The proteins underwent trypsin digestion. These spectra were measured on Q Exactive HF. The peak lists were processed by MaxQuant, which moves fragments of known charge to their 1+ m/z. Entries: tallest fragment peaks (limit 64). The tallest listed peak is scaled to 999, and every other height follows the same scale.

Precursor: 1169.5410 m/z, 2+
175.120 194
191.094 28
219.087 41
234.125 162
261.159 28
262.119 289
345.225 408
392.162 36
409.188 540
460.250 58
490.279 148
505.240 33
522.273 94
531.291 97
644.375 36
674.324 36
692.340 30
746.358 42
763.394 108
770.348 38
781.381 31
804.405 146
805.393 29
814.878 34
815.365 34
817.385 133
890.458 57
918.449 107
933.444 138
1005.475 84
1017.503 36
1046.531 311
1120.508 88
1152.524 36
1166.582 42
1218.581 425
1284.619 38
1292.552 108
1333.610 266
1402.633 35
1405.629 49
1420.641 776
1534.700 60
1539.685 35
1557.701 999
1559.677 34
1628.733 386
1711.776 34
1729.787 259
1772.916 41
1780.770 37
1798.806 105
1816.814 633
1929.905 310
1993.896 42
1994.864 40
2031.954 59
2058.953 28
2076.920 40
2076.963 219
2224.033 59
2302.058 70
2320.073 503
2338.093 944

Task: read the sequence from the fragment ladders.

The neutral mass is 2337.067 Da for the 2+ precursor at m/z 1169.5410.

y-ion ladder, read starting at the C-terminus, from H2O plus a proton (19.018):
y1 175.120: +156.102 = R
y3 345.225: +170.105 = a gap that could be A + V, or G + L/I
y4 460.250: +115.025 = D
y5 531.291: +71.041 = A
y6 644.375: +113.084 = L/I
y7 804.405: +160.030 = C(+57.02)
y8 933.444: +129.039 = E
y9 1046.531: +113.087 = L/I
y11 1218.581: +172.050 = a gap that could be D + G
y12 1333.610: +115.029 = D
y13 1420.641: +87.031 = S
y14 1557.701: +137.060 = H
y15 1628.733: +71.032 = A
y16 1729.787: +101.054 = T
y17 1816.814: +87.027 = S
y18 1929.905: +113.091 = L/I
y19 2076.963: +147.058 = F
y20 2224.033: +147.070 = F
Remaining mass between the last y ion and MH+: 114.04 = N

b-ion series, N-terminus onward, starting at 1.007 (a proton):
b2 262.119: +261.112 = a gap that could be F + N
b3 409.188: +147.069 = F
b4 522.273: +113.085 = L/I
b? 781.381: +259.108 = a gap that could be C(+57.02) + V, or M + Q
b? 918.449: +137.068 = H
b? 1005.475: +87.026 = S
b? 1120.508: +115.033 = D
b? 1292.552: +172.044 = a gap that could be D + G
b? 1405.629: +113.077 = L/I

Result: NFFLSTAHSD{172.044}LEC(cam)LAD{170.105}R, incomplete where a mass is shown. Any L could be I.

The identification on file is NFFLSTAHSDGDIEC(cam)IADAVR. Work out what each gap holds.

Gap 172.044 -> GD (172.048)
Gap 170.105 -> AV (170.106)
Calculated mass 2337.070 Da; observed 2337.067 Da.

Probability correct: 99%
Peak annotations: 175.120 is y(1); 234.125 is a(2); 261.159 is internal FL; 262.119 is b(2); 345.225 is y(3); 392.162 is b(3)-NH3; 409.188 is b(3); 460.250 is y(4); 505.240 is b(4)-NH3; 522.273 is b(4); 531.291 is y(5); 644.375 is y(6); 692.340 is b(6)-H2O; 770.348 is y(14)-H2O++; 781.381 is b(7); 804.405 is y(7); 814.878 is y(15)++; 890.458 is a(8); 918.449 is b(8); 933.444 is y(8); 1005.475 is b(9); 1046.531 is y(9); 1120.508 is b(10); 1218.581 is y(11); 1292.552 is b(12); 1333.610 is y(12); 1402.633 is y(13)-H2O; 1405.629 is b(13); 1420.641 is y(13); 1534.700 is b(14); 1539.685 is y(14)-H2O; 1557.701 is y(14); 1628.733 is y(15); 1711.776 is y(16)-H2O; 1729.787 is y(16); 1798.806 is y(17)-H2O; 1816.814 is y(17); 1929.905 is y(18); 2058.953 is y(19)-H2O; 2076.963 is y(19); 2224.033 is y(20); 2338.093 is p